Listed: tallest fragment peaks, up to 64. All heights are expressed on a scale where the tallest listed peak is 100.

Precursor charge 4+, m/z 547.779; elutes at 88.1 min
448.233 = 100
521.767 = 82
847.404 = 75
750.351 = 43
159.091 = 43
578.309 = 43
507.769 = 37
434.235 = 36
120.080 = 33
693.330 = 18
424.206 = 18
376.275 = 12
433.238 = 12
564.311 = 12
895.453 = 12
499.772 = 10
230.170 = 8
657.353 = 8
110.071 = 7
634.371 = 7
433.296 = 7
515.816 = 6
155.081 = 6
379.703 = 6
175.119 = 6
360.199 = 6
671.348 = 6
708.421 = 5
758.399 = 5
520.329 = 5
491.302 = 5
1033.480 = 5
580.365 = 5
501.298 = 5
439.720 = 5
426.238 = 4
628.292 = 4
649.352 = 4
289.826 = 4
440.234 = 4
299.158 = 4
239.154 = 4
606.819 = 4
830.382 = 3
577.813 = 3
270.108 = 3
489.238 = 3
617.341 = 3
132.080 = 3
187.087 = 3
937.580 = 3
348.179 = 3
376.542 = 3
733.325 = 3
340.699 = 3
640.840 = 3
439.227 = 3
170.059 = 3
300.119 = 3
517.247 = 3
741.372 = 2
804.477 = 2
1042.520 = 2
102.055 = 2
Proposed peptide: (+229.16)-RDEAGHFLWPGFGENAR
Assignment confidence: almost certain, 99%
Mods: a TMT 6/10/11-plex tag on the N-terminus
Explained intensity: 71%
Bond coverage: 11 of 16
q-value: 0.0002
From protein: phosphoenolpyruvate carboxykinase (GTP) (PCK2, A0ABI7ZXR9)
Position in protein: 537-553
Species: Felis catus
Measured neutral mass: 2187.087 Da
Explained peaks: 102.055 = imm. E, 110.071 = imm. H, 120.080 = imm. F, 155.081 = int PG, 159.091 = imm. W, 175.119 = y1, 230.170 = whole tag, 299.158 = b6 3+, 348.179 = b7 3+, 360.199 = y3, 379.703 = b5 2+, 424.206 = y8 2+, 439.227 = b6-H2O 2+, 439.720 = b6-NH3 2+, 448.233 = b6 2+, 489.238 = y4, 501.298 = b2, 517.247 = y9 2+, 521.767 = b7 2+, 578.309 = b8 2+, 671.348 = b9 2+, 693.330 = y6, 733.325 = y7-NH3, 741.372 = b5-NH3, 750.351 = y7, 758.399 = b5, 830.382 = y8-NH3, 847.404 = y8, 895.453 = b6, 1033.480 = y9, 1042.520 = b7

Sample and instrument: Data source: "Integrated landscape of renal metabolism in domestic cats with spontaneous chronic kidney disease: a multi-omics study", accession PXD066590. The biological material was derived from Felis catus. Recorded for this sample: material: kidney cortex. The peptides result from digestion with trypsin. Instrument: Orbitrap Fusion Lumos.